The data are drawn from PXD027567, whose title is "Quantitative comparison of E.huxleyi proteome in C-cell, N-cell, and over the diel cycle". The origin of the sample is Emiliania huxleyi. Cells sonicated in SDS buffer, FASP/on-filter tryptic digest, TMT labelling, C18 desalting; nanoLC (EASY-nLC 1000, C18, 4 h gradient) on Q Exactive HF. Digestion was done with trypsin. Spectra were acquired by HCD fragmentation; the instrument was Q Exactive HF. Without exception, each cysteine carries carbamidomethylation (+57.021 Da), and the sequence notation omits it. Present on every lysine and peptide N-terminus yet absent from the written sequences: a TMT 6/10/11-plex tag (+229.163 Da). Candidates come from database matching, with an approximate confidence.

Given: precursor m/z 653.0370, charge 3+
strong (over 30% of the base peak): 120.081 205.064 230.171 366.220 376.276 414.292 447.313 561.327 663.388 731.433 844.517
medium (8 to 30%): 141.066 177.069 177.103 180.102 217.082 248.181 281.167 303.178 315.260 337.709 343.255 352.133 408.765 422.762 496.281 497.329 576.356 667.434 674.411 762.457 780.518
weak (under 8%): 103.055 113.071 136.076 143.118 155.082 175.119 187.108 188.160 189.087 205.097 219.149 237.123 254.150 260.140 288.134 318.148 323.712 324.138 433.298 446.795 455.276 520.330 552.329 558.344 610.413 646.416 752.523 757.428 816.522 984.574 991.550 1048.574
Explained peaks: y2 447.313 | imm F 120.081 | y1 376.276 | cleaved tag 230.171 | y4 663.388 | b5 731.433 | b3 561.327 | internal M(ox)G 205.064 | b2 414.292 | b6 844.517 | b5-CH4SO 667.434 | y3 576.356 | b1 343.255 | internal M(ox)G-CO 177.069 | internal GF-CO 177.103 | b3-CH4SO 497.329 | y5 762.457 | b4 674.411 | a1 315.260 | internal M(ox)GF 352.133 | internal SE 217.082 | b6-CH4SO 780.518 | internal GF 205.097 | b4-CH4SO 610.413 | a6 816.522 | internal SE-CO 189.087 | y3-H2O 558.344 | internal VS 187.108 | b8 1048.574 | internal M(ox)LG 318.148 | a4 646.416 | b8-CH4SO 984.574 | b7 991.550
Top candidate: LAM(ox)LGIM(ox)GFVSEAK (0.99)
Theoretical neutral mass: 1956.0830 Da
Error: +3.2 ppm
Intensity explained: 75%
Organism: Emiliania huxleyi